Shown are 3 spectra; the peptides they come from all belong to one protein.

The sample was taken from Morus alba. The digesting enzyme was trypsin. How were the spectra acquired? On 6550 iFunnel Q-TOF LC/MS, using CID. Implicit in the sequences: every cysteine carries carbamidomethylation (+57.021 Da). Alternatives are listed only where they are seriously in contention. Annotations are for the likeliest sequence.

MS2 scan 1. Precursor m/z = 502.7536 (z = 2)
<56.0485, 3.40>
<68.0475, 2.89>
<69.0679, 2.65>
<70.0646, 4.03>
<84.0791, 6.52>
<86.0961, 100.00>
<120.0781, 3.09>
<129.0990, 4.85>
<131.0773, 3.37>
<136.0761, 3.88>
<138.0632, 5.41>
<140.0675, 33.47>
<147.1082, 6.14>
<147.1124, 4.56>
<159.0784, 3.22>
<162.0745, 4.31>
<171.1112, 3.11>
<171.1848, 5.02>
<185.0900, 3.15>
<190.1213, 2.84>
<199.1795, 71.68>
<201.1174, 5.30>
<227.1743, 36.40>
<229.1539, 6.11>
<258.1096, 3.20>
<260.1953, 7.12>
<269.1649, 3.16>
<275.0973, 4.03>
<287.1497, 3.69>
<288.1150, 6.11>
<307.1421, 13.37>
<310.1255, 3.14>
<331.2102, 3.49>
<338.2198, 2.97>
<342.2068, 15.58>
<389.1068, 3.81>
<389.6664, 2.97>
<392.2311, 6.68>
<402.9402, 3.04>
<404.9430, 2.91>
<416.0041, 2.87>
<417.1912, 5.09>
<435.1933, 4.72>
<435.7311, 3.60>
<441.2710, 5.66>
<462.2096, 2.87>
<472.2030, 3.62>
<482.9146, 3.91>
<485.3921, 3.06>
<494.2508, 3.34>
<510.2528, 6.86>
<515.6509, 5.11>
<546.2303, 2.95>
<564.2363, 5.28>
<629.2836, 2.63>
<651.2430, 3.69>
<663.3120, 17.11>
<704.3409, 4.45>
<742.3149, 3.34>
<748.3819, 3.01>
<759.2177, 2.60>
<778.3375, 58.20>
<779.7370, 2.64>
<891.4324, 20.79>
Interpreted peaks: y1 (147.1124), y2 (307.1421), y4 (564.2363), y5 (663.3120), y6 (778.3375), y6²⁺ (389.6664), y7 (891.4324), b2 (227.1743), b3 (342.2068), b4 (441.2710), y3-H2O (417.1912), y4-H2O (546.2303), a2 (199.1795), p-NH3²⁺ (494.2508), int. EQ (258.1096), int. DVEQ (472.2030), imm(K-NH3) (84.0791), imm(L/I) (86.0961)
Suggested sequence: ILDVEQCK (prob. 0.90)

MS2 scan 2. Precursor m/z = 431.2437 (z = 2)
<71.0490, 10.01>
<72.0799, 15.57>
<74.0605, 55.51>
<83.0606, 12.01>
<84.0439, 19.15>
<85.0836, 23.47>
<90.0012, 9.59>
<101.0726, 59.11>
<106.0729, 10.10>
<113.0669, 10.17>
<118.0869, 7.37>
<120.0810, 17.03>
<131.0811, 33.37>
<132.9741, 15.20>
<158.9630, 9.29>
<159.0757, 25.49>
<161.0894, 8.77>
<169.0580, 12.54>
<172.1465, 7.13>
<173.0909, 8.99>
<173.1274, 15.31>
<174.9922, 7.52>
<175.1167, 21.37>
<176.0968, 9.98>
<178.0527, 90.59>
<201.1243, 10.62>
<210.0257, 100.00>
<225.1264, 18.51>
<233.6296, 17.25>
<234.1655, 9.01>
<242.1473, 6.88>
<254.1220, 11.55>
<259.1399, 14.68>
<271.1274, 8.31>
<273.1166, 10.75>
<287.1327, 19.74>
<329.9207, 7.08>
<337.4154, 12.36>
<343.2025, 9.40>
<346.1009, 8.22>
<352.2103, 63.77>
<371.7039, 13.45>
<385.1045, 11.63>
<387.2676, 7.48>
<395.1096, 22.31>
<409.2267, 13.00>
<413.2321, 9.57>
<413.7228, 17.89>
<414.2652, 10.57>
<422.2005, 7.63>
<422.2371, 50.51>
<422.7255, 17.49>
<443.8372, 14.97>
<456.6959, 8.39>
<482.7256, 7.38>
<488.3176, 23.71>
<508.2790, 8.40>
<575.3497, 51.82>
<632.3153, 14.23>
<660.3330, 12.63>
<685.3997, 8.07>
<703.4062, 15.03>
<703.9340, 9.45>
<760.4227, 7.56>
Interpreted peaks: y1 (175.1167), y3 (387.2676), y4 (488.3176), y5 (575.3497), y6 (703.4062), y6²⁺ (352.2103), y7 (760.4227), b2 (159.0757), b3 (287.1327), y6-H2O (685.3997), y6-H2O²⁺ (343.2025), a1 (74.0605), a2 (131.0811), a3 (259.1399), p-H2O²⁺ (422.2371), p-NH3²⁺ (422.7255), int. GQS (273.1166), imm(V) (72.0799), imm(Q-NH3) (84.0439)
Suggested sequence: TGQSTVLR (prob. 0.99)

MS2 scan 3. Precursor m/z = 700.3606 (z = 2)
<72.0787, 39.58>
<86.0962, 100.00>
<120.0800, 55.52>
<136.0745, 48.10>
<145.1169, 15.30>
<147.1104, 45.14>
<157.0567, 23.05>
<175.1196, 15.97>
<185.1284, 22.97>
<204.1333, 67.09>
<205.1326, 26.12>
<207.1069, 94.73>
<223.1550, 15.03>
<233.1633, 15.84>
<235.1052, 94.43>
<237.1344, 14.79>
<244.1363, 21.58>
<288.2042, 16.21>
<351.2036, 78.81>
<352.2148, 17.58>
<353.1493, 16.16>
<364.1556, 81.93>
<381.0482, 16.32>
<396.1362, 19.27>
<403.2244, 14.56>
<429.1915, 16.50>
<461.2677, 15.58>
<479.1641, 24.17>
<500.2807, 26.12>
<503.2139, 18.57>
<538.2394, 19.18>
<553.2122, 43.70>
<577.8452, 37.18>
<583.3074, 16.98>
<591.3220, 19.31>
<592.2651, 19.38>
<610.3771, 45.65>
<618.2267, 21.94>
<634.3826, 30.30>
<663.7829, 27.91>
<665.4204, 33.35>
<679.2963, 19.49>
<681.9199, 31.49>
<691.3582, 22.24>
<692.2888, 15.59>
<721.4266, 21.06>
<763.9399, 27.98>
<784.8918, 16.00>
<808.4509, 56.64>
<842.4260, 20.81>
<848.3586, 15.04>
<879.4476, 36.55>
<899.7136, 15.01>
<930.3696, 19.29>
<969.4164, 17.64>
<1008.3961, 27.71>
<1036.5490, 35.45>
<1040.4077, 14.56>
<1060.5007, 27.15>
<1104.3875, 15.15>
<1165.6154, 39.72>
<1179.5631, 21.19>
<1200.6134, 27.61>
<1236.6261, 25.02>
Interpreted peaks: y1 (147.1104), y2 (204.1333), y3 (351.2036), y6 (634.3826), y7 (721.4266), y8 (808.4509), y9²⁺ (461.2677), y10 (1036.5490), y11 (1165.6154), y11²⁺ (583.3074), y12 (1236.6261), b2 (235.1052), b3 (364.1556), b5 (592.2651), b6 (679.2963), y7-H2O²⁺ (352.2148), p-H2O²⁺ (691.3582), imm(L/I) (86.0962), imm(F) (120.0800), imm(Y) (136.0745)
Suggested sequence: YAEDLSSGILFGK (prob. 0.99)

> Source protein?
Leucine aminopeptidase 3 (L484_002874, W9RX96, Morus notabilis).

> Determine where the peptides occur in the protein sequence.
TGQSTVLR (139-146), YAEDLSSGILFGK (254-266), ILDVEQCK (300-307).

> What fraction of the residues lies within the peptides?
That is 29 of 579 residues, so 5%.